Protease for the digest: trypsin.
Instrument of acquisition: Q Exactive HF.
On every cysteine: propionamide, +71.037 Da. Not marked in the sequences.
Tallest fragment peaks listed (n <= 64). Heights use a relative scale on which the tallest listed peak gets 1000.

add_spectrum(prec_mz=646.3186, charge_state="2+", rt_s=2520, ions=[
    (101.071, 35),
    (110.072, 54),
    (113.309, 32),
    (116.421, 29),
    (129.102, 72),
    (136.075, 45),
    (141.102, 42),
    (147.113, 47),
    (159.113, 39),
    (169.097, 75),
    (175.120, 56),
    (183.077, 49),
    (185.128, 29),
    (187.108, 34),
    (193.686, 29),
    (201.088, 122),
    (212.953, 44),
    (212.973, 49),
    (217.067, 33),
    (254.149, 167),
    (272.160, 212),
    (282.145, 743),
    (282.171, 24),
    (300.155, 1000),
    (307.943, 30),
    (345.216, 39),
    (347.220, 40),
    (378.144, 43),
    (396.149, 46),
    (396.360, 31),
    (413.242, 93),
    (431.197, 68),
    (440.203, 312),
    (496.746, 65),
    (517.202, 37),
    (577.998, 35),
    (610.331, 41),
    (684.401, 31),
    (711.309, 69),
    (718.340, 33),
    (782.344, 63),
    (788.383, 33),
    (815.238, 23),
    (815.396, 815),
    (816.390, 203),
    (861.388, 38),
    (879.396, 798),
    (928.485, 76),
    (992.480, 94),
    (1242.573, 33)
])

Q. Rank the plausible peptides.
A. (+42.01)-ASVLPASNTSM(+15.99)R - high

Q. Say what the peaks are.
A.
* 141.102 = internal PA-CO
* 159.113 = internal SV-CO
* 169.097 = internal PA
* 175.120 = y1
* 183.077 = b2-H2O
* 187.108 = internal SV
* 201.088 = b2
* 272.160 = a3
* 282.145 = b3-H2O
* 300.155 = b3
* 413.242 = b4
* 431.197 = y8-H2O++
* 440.203 = y8++
* 496.746 = y9++
* 711.309 = y6
* 782.344 = y7
* 815.396 = y8-CH4SO
* 861.388 = y8-H2O
* 879.396 = y8
* 928.485 = y9-CH4SO
* 992.480 = y9